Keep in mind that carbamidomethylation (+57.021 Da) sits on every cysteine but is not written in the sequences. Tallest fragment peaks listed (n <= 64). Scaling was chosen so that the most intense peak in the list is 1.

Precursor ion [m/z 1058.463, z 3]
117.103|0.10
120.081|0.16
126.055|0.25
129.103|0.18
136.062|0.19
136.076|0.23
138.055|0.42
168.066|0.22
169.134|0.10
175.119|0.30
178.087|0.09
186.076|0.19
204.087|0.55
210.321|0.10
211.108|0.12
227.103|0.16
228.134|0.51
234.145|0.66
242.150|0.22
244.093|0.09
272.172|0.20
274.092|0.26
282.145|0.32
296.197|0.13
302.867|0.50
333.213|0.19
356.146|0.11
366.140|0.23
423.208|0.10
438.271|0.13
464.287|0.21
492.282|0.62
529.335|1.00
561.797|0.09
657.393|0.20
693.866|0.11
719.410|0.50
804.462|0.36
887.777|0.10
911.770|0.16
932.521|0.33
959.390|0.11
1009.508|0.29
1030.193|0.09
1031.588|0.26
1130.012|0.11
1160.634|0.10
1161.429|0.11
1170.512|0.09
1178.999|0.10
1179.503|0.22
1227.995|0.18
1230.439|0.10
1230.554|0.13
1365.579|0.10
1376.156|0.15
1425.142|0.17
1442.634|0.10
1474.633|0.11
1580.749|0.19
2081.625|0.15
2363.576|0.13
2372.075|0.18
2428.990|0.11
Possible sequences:
1) VQPPSPLPSSM(+15.99)DSNS(+79.97)S(+79.97)PEEVQFQPVVSK (25%)
2) VQPPSPLPSSM(+15.99)DS(+79.97)NSS(+79.97)PEEVQFQPVVSK (15%)
3) VQPPSPLPSS(+79.97)M(+15.99)DSNSS(+79.97)PEEVQFQPVVSK (15%)
4) VQPPSPLPS(+79.97)SM(+15.99)DSNSS(+79.97)PEEVQFQPVVSK (10%)
The fragments leave the site open.
Annotated peaks (first sequence): imm(F) 120.08 | y1-H2O 129.10 | b2-NH3 211.11 | b2 228.13 | y2 234.15 | PPS internal 282.15 | PVV internal 296.20 | y3 333.21 | PEE internal 356.15 | PPSPL internal 492.28 | y5 529.34 | y6 657.39 | y12²⁺ 693.87 | b7 719.41 | y7 804.46 | y8 932.52 | y9 1031.59 | y10 1160.63 | y21-H3PO4²⁺ 1179.00 | y21-H3PO4²⁺ iso1 1179.50 | y21²⁺ 1228.00

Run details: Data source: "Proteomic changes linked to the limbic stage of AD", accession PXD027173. Organism: Homo sapiens. Sample conditions: material: brain tissue, entorhinal cortex; clinical group: Alzheimer's disease (Braak stage III-IV); extract: Fe(III)-IMAC phosphopeptide enrichment. The peptides result from digestion with trypsin. The instrument was Q Exactive HF, and the fragmentation method was HCD.